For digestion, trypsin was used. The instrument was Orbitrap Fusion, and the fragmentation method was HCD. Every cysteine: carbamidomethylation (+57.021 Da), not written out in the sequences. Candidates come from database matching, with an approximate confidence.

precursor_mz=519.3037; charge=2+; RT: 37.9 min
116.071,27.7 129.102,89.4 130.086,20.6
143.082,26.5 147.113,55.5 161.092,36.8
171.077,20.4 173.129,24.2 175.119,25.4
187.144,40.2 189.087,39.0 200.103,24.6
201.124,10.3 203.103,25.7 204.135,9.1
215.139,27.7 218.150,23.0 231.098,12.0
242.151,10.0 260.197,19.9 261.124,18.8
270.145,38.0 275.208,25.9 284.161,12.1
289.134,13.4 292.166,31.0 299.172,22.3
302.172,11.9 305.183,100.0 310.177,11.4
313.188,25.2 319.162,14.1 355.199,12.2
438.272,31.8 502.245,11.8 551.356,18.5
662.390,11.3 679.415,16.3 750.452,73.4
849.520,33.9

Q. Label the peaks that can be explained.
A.
m/z 129.102: y1-18
m/z 750.452: y6
m/z 147.113: y1
m/z 189.087: b2
m/z 270.145: b3-18
m/z 161.092: a2
m/z 849.520: y7
m/z 438.272: y3
m/z 275.208: y2
m/z 313.188: internal AQI
m/z 299.172: internal VAQ
m/z 130.086: y1-17
m/z 171.077: b2-18
m/z 551.356: y4
m/z 679.415: y5
m/z 662.390: y5-17

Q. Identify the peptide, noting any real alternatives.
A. STVAQIYKK
Probability: 99%

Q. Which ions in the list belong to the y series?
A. y1, y2, y3, y4, y5, y6 and y7.

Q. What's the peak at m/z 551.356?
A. The peak at m/z 551.356 belongs to y4, i.e. the last 4 residues (IYKK), charge 1+.